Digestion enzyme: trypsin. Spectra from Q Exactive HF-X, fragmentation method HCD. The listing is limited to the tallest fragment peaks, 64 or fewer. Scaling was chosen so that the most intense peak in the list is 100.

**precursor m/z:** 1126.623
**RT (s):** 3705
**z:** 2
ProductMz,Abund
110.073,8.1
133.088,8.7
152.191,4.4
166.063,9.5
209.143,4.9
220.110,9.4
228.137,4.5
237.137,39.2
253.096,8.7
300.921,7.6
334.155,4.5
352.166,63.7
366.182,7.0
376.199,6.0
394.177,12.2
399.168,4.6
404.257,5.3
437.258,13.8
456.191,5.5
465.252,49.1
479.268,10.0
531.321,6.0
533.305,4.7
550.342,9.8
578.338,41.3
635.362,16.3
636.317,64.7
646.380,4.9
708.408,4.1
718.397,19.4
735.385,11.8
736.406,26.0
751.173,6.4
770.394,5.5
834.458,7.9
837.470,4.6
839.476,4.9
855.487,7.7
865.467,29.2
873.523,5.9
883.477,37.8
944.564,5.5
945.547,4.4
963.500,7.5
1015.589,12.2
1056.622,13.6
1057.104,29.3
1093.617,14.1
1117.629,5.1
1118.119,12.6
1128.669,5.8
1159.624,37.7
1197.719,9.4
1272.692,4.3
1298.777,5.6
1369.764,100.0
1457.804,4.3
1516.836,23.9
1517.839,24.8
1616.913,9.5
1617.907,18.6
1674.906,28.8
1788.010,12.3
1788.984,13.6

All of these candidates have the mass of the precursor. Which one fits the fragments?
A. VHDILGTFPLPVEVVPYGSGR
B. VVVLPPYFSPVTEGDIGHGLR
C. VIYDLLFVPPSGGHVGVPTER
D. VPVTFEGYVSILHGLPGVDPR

(A)
Looking at matched b and y ions, we get 19 for A, 0 for B, 0 for C and 0 for D.

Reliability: 0.99
Fragment assignments:
mz,ion
376.20,y4
636.32,y6
735.39,y7
834.46,y8
963.50,y9
1159.62,y11
1369.76,y13
1516.84,y14
1674.91,y16
1788.01,y17
237.14,b2
352.17,b3
465.25,b4
578.34,b5
635.36,b6
736.41,b7
883.48,b8
1093.62,b10
1517.84,b14
1616.91,b15
334.16,b3-H2O
718.40,b7-H2O
865.47,b8-H2O
209.14,a2
437.26,a4
550.34,a5
708.41,a7
855.49,a8
1118.12,precursor-NH3 2+
253.10,int. HD
366.18,int. HDI
479.27,int. HDIL
110.07,imm(H)